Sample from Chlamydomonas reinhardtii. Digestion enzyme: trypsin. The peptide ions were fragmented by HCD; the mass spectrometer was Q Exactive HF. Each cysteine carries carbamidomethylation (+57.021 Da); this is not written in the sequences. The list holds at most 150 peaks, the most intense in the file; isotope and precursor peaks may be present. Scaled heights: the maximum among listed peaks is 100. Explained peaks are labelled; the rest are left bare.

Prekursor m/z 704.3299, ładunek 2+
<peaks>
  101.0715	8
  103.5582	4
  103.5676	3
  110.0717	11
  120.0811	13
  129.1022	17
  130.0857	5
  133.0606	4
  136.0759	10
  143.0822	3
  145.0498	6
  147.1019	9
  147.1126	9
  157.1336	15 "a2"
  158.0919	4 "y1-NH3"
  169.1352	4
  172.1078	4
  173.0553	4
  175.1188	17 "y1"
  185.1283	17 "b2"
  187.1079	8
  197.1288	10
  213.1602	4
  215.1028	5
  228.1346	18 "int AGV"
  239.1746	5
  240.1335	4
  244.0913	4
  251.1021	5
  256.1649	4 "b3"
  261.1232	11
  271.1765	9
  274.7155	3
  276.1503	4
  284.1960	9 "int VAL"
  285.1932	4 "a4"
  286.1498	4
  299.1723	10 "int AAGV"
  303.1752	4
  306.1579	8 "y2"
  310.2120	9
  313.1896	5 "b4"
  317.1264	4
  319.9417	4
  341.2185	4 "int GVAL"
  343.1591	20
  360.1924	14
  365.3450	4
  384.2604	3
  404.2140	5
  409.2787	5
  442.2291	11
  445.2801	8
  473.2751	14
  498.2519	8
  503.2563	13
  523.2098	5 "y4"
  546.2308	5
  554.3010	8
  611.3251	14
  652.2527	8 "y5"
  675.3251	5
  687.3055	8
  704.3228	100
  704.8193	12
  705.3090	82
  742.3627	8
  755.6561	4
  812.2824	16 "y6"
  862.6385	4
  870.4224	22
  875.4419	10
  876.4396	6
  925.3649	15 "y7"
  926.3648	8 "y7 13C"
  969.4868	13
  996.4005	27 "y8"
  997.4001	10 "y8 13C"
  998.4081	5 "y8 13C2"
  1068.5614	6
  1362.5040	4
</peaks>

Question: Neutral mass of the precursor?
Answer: Mass (neutral) 1406.645 Da, computed as (m/z − 1.00728) × 2.

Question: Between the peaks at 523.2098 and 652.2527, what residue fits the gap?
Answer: The distance between the peaks is 129.0429, which fits the residue mass of glutamate (E), 129.0426.

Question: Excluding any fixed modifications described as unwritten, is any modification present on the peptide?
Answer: None to report.

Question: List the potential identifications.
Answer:
- LAAGVALCEGCMR [99%]

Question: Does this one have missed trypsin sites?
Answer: None present.

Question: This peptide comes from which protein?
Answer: MYND-type domain-containing protein (CHLRE_02g087000v5, A0A2K3E0Z5), residues 1282 to 1294.

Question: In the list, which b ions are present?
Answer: b2, b3 and b4.